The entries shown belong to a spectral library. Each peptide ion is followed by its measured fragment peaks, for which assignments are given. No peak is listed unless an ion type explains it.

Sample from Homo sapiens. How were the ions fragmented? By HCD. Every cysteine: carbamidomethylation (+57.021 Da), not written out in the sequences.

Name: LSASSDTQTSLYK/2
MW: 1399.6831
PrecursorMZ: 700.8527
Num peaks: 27
101.072 10 imm. Q
129.103 51 y_1-H2O
130.087 23 y_1-NH3
131.082 33 SA-CO internal
136.076 25 imm. Y
147.113 44 y_1
159.077 42 SA internal
173.129 70 a_2
183.113 100 b_2-H2O
201.124 73 b_2
228.099 13 SAS-H2O internal
230.116 10 TQ internal
246.109 10 SAS internal
254.150 67 b_3-H2O
272.160 19 b_3
310.177 38 y_2
341.184 10 b_4-H2O
423.259 13 y_3
512.754 12 y_9-H2O^2+
611.342 28 y_5
739.403 17 y_6
840.448 33 y_7
955.475 27 y_8
1042.508 46 y_9
1129.541 49 y_10
1200.583 30 y_11
1287.612 19 y_12
How sure: very high, 99%

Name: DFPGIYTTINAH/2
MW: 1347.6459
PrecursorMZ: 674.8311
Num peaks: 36
110.072 26 imm. H
120.081 15 imm. F
127.087 11 PG-CO internal
136.076 13 imm. Y
155.082 100 PG internal
156.077 62 y_1
187.145 3 TI-CO internal
215.140 3 TI internal
227.114 22 y_2
235.108 75 a_2
249.160 4 IY-CO internal
263.103 15 b_2
268.165 63 PGI internal
277.155 3 IY internal
324.132 3 y_3-NH3
329.181 7 TIN internal
341.156 37 y_3
399.165 6 b_4-H2O
400.220 3 TINA internal
417.176 18 b_4
431.229 19 PGIY internal
454.242 21 y_4
530.261 8 b_5
532.276 3 PGIYT internal
534.780 16 y_10-H2O^2+
543.783 85 y_10^2+
555.288 31 y_5
633.329 6 PGIYTT internal
638.327 3 y_6-H2O
656.336 59 y_6
801.385 14 y_7-H2O
802.378 12 y_7-NH3
819.399 100 y_7
932.487 23 y_8
989.506 42 y_9
1086.561 25 y_10
How sure: very high, 99%

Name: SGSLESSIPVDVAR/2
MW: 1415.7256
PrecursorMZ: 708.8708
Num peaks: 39
102.056 2 imm. E
145.061 4 b_2
173.129 6 SL-CO internal
175.119 12 y_1
183.113 2 SL-H2O internal
197.129 2 PV internal
201.124 7 SL internal
214.083 9 b_3-H2O
215.139 4 LE-CO internal
232.093 19 b_3
240.135 4 GSL-H2O internal
243.134 7 LE internal
246.156 4 y_2
258.146 2 GSL internal
312.156 4 PVD internal
317.183 5 a_4
327.167 11 b_4-H2O
330.166 5 SLE internal
345.177 6 b_4
345.225 13 y_3
446.225 2 a_5
456.209 7 b_5-H2O
460.253 4 y_4
474.220 6 b_5
543.243 3 b_6-H2O
561.255 2 b_6
630.274 4 b_7-H2O
639.348 3 y_6-NH3
656.374 100 y_6
699.872 2 p-H2O^2+
700.353 3 p-NH3^2+
743.358 2 b_8-H2O
769.458 16 y_7
856.490 26 y_8
925.516 2 y_9-H2O
943.522 55 y_9
1054.555 6 y_10-H2O
1072.565 31 y_10
1185.654 3 y_11
How sure: very high, 99%